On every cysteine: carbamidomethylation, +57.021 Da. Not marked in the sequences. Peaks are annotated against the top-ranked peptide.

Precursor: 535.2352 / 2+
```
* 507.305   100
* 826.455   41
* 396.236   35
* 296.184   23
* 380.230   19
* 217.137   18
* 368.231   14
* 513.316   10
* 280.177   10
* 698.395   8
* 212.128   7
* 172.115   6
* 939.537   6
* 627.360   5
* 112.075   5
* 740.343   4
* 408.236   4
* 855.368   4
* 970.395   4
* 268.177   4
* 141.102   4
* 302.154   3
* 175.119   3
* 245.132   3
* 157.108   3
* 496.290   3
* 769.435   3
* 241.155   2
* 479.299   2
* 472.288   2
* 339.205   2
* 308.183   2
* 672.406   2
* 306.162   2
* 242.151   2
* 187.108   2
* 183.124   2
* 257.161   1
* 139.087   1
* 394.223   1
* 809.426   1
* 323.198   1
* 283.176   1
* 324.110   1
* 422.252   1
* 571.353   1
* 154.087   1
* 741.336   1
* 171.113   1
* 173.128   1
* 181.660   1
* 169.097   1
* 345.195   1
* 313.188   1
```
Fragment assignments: 175.119 [y1], 306.162 [y2], 740.343 [y6], 855.368 [y7], 970.395 [y8], 157.108 [y1-H2O], 187.108 [a2]
ID: VDDGFTEMR (90%)
Mods: none; Calculated mass: 1068.4546 Da; Mass error: +1.2 ppm; Explained intensity: 6%; Protein: Conserved protein (Rv2548A, I6XEK2); Residues: 91-99; Order taken from the database: G4-E7
Apparently also in the isolation window: MLGAANPQLR (2+, m/z 535.79): 245.132 [b2], 302.154 [b3], 513.316 [y4], 627.360 [y5], 698.395 [y6], 769.435 [y7], 826.455 [y8], 939.537 [y9]

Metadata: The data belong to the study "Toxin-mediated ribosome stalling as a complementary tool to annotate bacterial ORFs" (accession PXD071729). This sample is of Mycobacterium tuberculosis H37Rv origin. Proteins were subjected to digestion with trypsin. What were the spectra measured on? Orbitrap Eclipse.